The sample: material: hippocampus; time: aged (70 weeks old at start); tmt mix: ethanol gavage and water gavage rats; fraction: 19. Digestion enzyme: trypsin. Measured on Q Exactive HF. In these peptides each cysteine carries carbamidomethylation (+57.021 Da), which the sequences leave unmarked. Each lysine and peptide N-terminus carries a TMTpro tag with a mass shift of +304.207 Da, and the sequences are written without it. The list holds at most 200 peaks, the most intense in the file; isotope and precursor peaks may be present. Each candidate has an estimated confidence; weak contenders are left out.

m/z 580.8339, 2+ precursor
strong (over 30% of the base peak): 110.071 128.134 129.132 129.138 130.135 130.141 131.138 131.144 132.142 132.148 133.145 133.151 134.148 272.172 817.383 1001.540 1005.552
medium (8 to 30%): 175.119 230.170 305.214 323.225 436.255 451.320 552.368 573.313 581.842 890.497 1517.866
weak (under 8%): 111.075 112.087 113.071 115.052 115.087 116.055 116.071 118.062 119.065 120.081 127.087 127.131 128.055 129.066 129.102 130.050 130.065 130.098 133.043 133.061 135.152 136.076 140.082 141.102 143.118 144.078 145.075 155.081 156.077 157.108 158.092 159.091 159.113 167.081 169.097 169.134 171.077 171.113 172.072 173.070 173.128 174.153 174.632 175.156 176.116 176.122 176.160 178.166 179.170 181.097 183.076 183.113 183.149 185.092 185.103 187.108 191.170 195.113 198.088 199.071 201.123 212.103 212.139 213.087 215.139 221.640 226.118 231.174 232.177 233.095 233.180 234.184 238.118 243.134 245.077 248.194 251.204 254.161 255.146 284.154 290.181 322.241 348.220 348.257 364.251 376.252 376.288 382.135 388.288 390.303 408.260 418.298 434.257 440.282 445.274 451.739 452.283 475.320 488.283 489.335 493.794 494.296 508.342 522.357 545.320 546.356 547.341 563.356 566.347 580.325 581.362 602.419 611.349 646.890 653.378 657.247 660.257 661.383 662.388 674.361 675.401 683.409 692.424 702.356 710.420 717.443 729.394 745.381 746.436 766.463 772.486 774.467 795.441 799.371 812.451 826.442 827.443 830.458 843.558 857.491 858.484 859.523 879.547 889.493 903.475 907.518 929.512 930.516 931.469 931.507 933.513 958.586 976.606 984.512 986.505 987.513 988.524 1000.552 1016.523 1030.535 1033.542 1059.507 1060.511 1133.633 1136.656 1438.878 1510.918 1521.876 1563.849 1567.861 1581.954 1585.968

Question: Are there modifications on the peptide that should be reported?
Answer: No modifications to list.

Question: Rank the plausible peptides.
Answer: IENLDPR 0.95

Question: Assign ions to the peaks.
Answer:
175.119  y1
272.172  y2
418.298  b1
547.341  b2
661.383  b3
774.467  b4
889.493  b5
157.108  y1-H2O
158.092  y1-NH3
254.161  y2-H2O
255.146  y2-NH3
390.303  a1
112.087  immonium R-NH3
305.214  cleaved tag
127.131  reporter ion
128.134  reporter ion
129.132  reporter ion
129.138  reporter ion
130.135  reporter ion
130.141  reporter ion
131.138  reporter ion
131.144  reporter ion
132.142  reporter ion
132.148  reporter ion
133.145  reporter ion
133.151  reporter ion
134.148  reporter ion
135.152  reporter ion
176.122  y1 isotope